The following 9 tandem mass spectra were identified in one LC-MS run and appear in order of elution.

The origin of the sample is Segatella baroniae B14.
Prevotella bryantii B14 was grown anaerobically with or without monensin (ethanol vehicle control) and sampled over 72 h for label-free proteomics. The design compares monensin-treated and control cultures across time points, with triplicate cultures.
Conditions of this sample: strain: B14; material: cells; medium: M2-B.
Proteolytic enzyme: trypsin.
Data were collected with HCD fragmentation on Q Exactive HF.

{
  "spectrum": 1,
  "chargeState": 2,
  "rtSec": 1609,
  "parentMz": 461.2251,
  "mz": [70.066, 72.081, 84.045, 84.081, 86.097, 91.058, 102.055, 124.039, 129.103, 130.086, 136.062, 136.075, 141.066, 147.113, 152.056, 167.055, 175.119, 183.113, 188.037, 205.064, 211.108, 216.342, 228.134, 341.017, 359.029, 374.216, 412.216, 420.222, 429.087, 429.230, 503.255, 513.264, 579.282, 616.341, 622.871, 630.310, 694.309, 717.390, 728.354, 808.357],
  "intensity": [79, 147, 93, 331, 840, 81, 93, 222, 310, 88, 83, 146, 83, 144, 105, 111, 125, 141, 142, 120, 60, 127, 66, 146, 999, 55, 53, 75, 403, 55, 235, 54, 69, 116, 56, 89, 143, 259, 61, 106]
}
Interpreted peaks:
y1	175.119
y3	374.216
y4	503.255
y5	616.341
y6	717.390
b2	205.064
b2-CH4SO	141.066
parent-CH4SO++	429.230
immonium E-H2O	84.045
immonium L/I	86.097
immonium E	102.055
Sequence: GM[Oxidation]TIEQAR
Confidence: confident, 99%
Also possible: n/a
Precursor mass error: -3.2 ppm
Matched intensity: 31%

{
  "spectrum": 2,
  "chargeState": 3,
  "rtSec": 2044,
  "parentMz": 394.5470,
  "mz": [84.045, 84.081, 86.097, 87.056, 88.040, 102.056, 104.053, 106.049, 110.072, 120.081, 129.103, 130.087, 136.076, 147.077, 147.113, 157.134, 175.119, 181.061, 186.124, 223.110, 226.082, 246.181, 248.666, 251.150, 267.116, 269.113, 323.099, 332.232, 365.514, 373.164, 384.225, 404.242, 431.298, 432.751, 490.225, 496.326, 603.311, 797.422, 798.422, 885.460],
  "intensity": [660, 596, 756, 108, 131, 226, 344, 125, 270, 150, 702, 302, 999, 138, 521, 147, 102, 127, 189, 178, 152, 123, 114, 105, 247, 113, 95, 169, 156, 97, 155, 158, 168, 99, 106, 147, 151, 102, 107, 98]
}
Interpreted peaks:
y1	147.113
y2	246.181
y4	496.326
y4++	248.666
y1-H2O	129.103
y1-NH3	130.087
y7-NH3++	404.242
b2-H2O	226.082
a1	102.056
immonium E-H2O	84.045
immonium K-NH3	84.081
immonium L/I	86.097
immonium N	87.056
immonium H	110.072
Sequence: ENNQSIHIVK
Confidence: probable, 90%
Also possible: n/a
Precursor mass error: -0.7 ppm
Matched intensity: 51%

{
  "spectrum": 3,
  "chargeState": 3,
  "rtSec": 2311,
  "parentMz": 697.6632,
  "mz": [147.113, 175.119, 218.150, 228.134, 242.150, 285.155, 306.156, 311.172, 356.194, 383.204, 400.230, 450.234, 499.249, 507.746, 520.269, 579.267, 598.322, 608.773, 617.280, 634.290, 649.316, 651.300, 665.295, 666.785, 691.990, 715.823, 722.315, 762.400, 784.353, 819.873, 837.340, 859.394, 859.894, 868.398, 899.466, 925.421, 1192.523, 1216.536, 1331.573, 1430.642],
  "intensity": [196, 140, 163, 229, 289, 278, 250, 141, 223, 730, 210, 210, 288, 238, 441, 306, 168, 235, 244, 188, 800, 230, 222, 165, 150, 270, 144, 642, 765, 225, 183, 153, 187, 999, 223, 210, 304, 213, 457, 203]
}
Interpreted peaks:
y1	147.113
y2	218.150
y5	520.269
y6	649.316
y7	762.400
y8	899.466
y8++	450.234
y9++	507.746
y11	1216.536
y11++	608.773
y12	1331.573
y13	1430.642
y13++	715.823
y14++	784.353
y15++	819.873
y16++	868.398
y17++	925.421
y17+++	617.280
b3	242.150
b4	356.194
b12	1192.523
b13++	665.295
y16-H2O++	859.394
parent-NH3+++	691.990
int. IN	228.134
int. GIN	285.155
int. PAH	306.156
y16-H2O++ 13C	859.894
Sequence: AGINPAHVDSDDHIESNTAK
Confidence: confident, 99%
Also possible: n/a
Precursor mass error: +0.6 ppm
Matched intensity: 76%

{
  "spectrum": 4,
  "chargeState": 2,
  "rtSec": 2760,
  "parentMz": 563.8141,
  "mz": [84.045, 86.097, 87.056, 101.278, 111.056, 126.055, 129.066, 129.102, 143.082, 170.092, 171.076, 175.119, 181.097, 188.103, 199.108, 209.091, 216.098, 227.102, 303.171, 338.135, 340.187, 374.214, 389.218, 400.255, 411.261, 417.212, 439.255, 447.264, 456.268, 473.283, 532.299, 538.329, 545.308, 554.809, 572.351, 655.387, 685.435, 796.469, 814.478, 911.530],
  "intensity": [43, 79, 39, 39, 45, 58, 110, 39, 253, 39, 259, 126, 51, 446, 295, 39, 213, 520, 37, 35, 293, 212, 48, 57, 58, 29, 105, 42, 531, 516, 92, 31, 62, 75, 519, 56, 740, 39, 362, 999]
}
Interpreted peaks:
y1	175.119
y3	374.214
y4	473.283
y5	572.351
y6	685.435
y7	814.478
y8	911.530
y8++	456.268
b2	216.098
y7-H2O	796.469
y8-H2O++	447.264
a1	87.056
a2	188.103
parent-H2O++	554.809
int. TP-H2O	181.097
int. TP	199.108
int. PE-H2O	209.091
int. PE	227.102
int. PEL	340.187
int. PELV	439.255
immonium E-H2O	84.045
immonium L/I	86.097
Sequence: NTPELVVAQR
Confidence: confident, 99%
Also possible: n/a
Precursor mass error: -0.5 ppm
Matched intensity: 82%

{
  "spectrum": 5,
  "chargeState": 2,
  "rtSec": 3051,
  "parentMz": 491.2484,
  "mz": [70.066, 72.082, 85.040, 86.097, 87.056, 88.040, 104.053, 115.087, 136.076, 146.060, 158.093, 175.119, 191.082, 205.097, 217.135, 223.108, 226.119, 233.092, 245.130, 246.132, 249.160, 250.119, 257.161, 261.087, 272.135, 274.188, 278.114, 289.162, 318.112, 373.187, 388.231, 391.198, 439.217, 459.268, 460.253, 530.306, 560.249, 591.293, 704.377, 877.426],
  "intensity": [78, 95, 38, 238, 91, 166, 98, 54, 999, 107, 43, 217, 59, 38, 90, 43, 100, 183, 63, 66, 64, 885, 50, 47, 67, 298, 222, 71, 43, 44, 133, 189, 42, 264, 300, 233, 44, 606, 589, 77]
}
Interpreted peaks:
y1	175.119
y2	274.188
y4	460.253
y5	591.293
y6	704.377
b2	278.114
b3	391.198
y1-NH3	158.093
y2-NH3	257.161
b2-NH3	261.087
b3-H2O	373.187
a1	87.056
a2	250.119
int. MGE	318.112
immonium V	72.082
immonium L/I	86.097
immonium M	104.053
immonium Y	136.076
Sequence: NYLMGEVR
Confidence: probable, 90%
Also possible: n/a
Precursor mass error: +7.4 ppm
Matched intensity: 71%
Probable second peptide in the scan: NPQGYMSYAAVNR, charge 3, m/z 490.90; its peaks: y2 289.162, y3 388.231, y4 459.268, y5 530.306, b5 560.249

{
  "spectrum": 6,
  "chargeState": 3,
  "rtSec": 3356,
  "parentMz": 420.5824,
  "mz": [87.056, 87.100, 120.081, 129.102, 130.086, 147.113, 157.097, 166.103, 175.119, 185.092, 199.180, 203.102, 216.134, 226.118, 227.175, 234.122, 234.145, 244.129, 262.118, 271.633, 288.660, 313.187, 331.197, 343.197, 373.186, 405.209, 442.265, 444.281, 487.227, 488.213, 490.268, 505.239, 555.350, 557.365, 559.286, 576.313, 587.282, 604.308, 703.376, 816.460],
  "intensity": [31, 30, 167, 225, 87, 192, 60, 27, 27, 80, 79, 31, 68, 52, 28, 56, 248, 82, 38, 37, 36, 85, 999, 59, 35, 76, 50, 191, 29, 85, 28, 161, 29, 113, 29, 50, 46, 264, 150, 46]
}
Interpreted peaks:
y1	147.113
y2	234.145
y3	331.197
y3++	166.103
y4	444.281
y5	557.365
b2	262.118
b4	505.239
b5	604.308
b6	703.376
b7	816.460
y1-H2O	129.102
y1-NH3	130.086
y2-H2O	216.134
y3-H2O	313.187
y3-H2O++	157.097
b3-NH3	373.186
b4-H2O	487.227
b4-NH3	488.213
b5-NH3	587.282
a1	87.056
a2	234.122
a5	576.313
int. PS	185.092
int. II-CO	199.180
int. II	227.175
int. KD	244.129
int. KDV	343.197
int. KDVV	442.265
int. FKDV	490.268
immonium F	120.081
Sequence: NFKDVVIIPSK
Confidence: confident, 99%
Also possible: n/a
Precursor mass error: -2.5 ppm
Matched intensity: 92%

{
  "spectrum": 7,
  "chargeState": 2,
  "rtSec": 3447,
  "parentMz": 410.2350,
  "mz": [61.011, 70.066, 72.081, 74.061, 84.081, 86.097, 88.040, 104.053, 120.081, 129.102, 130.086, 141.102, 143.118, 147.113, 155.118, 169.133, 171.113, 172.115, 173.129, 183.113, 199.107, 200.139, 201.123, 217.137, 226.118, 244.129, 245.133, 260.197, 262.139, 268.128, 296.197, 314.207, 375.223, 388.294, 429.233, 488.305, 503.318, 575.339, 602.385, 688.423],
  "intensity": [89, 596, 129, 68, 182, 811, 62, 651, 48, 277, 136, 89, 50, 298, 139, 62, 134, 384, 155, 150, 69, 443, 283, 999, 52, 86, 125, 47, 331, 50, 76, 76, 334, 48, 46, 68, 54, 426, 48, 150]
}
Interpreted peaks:
y1	147.113
y2	262.139
y3	375.223
y4	488.305
y5	575.339
y6	688.423
b2	245.133
y1-H2O	129.102
y1-NH3	130.086
y2-H2O	244.129
a2	217.137
int. LS-CO	173.129
int. LS-H2O	183.113
int. LS	201.123
int. LSI-H2O	296.197
int. LSI	314.207
int. SILD	429.233
immonium K-NH3	84.081
immonium L/I	86.097
immonium D	88.040
immonium M	104.053
Sequence: MLSILDK
Confidence: confident, 99%
Also possible: n/a
Precursor mass error: -2.1 ppm
Matched intensity: 69%

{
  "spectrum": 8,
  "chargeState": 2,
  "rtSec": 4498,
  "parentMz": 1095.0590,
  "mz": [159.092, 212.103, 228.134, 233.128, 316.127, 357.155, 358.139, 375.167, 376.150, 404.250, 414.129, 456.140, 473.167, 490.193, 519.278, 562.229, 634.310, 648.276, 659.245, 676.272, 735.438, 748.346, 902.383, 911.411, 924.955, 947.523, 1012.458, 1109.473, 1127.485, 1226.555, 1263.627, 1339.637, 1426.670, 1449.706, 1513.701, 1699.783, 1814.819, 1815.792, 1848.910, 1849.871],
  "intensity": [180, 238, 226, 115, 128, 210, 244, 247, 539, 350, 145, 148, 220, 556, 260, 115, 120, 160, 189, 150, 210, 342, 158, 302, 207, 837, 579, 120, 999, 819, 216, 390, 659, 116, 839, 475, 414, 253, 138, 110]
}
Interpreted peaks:
y7	735.438
y9	947.523
y12	1263.627
y14	1449.706
y18	1848.910
y18++	924.955
b2	228.134
b13	1339.637
Sequence: LNIPNSTSVNSDPDGLLSAFK
Confidence: probable, 90%
Also possible: n/a
Precursor mass error: +1.0 ppm
Matched intensity: 18%
Probable second peptide in the scan: NPYDWSSLVDTYNDDGSLK, charge 2, m/z 1094.99; its peaks: b2 212.103, b3 375.167, y4 404.250, b4 490.193, y5 519.278, y6 634.310, b5 676.272, y7 748.346, y8 911.411, y9 1012.458, y10 1127.485, y11 1226.555, y13 1426.670, y14 1513.701, y15 1699.783, y16 1814.819

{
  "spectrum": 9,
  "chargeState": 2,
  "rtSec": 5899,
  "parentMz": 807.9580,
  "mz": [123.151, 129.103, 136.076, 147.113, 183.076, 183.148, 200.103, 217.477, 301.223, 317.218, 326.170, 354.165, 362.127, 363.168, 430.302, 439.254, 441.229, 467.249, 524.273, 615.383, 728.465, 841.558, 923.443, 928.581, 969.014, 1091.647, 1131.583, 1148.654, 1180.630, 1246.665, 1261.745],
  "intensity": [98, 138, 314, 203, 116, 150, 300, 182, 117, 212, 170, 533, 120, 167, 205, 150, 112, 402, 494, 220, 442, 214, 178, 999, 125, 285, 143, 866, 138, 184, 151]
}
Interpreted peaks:
y1	147.113
y3	317.218
y4	430.302
y6	615.383
y7	728.465
y8	841.558
y9	928.581
y10	1091.647
y11	1148.654
y12	1261.745
b3	354.165
b4	467.249
b5	524.273
y1-H2O	129.103
a3	326.170
a4	439.254
immonium Y	136.076
Sequence: [Gln->pyro-Glu]-QEILGYSLLNALGIK
Confidence: confident, 99%
Also possible: n/a
Precursor mass error: -0.9 ppm
Matched intensity: 74%